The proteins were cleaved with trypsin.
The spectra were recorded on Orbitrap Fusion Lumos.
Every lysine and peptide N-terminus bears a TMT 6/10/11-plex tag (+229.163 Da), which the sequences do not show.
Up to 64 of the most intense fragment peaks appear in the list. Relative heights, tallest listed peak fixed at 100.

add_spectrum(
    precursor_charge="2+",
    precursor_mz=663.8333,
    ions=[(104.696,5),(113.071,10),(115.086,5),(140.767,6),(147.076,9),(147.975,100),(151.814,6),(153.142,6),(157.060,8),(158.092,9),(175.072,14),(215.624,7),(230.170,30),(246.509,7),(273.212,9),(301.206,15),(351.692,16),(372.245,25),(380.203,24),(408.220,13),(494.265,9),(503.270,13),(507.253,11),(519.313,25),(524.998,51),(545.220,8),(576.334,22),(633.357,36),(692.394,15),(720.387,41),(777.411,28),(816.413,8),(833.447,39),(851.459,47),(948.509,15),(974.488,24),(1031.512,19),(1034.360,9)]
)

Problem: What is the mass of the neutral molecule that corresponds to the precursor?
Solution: 1325.652 Da = 2 × (m/z − 1.00728).

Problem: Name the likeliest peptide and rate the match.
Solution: AAFGGSGGRGSSS
Confidence in the match: 0.99
Not ruled out: none

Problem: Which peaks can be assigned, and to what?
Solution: y2-H2O (175.07); whole tag (230.17); a1 (273.21); b1 (301.21); b2 (372.25); b3 (519.31); b4 (576.33); b5 (633.36); a6 (692.39); b6 (720.39); b7 (777.41); b8-H2O (816.41)

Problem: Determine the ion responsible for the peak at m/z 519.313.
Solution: It is b3 at m/z 519.313: the first 3 residues (AAF), charge 1+.

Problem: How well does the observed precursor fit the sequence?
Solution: The calculated m/z is 663.8336, so the error is -0.5 ppm.

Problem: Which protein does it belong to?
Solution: Keratin, type II cytoskeletal 2 epidermal (KRT2, P35908, Homo sapiens), residues 516 to 528.